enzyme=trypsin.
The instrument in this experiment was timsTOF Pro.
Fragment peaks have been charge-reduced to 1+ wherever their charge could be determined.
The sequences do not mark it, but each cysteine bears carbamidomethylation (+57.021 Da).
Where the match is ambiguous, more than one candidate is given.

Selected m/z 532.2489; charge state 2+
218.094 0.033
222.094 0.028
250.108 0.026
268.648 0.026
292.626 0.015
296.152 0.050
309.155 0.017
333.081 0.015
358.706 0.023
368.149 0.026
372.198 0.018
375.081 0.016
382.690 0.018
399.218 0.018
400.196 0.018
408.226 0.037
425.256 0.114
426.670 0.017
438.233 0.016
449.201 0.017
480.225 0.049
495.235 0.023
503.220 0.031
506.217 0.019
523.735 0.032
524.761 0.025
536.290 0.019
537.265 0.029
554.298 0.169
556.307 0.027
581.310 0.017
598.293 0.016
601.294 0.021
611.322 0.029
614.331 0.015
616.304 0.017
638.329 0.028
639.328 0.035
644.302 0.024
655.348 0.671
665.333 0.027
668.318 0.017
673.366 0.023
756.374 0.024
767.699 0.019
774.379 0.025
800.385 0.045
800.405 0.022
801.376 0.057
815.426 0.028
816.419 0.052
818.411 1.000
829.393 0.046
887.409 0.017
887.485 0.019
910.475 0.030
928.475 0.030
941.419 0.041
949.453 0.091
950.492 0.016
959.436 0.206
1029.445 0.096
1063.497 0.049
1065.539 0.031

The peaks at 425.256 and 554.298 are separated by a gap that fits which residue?
The gap amounts to 129.042; the matching residue is glutamate (E) at residue mass 129.043.

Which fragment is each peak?
m/z 818.41: y6
m/z 655.35: y5
m/z 554.30: y4
m/z 425.26: y3
m/z 949.45: y7
m/z 801.38: y6-NH3
m/z 1063.50: prec
m/z 408.23: y3-NH3
m/z 218.09: a2
m/z 523.74: prec-NH3^2+
m/z 537.27: y4-NH3
m/z 638.33: y5-NH3
m/z 268.65: y4-H2O^2+
m/z 800.41: y6-H2O
m/z 536.29: y4-H2O

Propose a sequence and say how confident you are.
1. NMYTEHLR, probability 0.99

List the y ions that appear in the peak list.
y3, y4, y5, y6 and y7.

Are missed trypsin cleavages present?
There are none.

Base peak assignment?
Ion: y6. m/z: 818.411. Corresponds to the last 6 residues (YTEHLR), charge 1+.